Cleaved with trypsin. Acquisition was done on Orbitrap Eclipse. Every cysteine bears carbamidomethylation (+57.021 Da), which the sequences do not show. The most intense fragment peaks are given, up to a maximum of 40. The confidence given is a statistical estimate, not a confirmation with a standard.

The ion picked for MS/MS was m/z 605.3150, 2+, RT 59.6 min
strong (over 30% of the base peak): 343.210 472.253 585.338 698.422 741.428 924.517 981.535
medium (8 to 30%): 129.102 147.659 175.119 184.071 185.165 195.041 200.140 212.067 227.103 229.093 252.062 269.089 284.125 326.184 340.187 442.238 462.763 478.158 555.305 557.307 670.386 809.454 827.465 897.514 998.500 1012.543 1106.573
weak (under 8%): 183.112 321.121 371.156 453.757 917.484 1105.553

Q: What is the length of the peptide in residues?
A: 11 residues.

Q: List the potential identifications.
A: NNGPELLEPAR (very strong, 99%)

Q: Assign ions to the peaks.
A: y_1 175.119, b_2-NH3 212.067, internal PE 227.103, b_2 229.093, b_3-NH3 269.089, internal GPE 284.125, y_3-NH3 326.184, internal PEL 340.187, y_3 343.210, y_8-H2O^2+ 453.757, y_8^2+ 462.763, y_4 472.253, y_5 585.338, y_6 698.422, y_7-H2O 809.454, y_7 827.465, y_8 924.517, y_9 981.535

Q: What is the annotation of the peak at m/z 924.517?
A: For m/z 924.517, the assignment is y_8: the last 8 residues (PELLEPAR), charge 1+.

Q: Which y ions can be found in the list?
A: y1, y3, y4, y5, y6, y7, y8 and y9.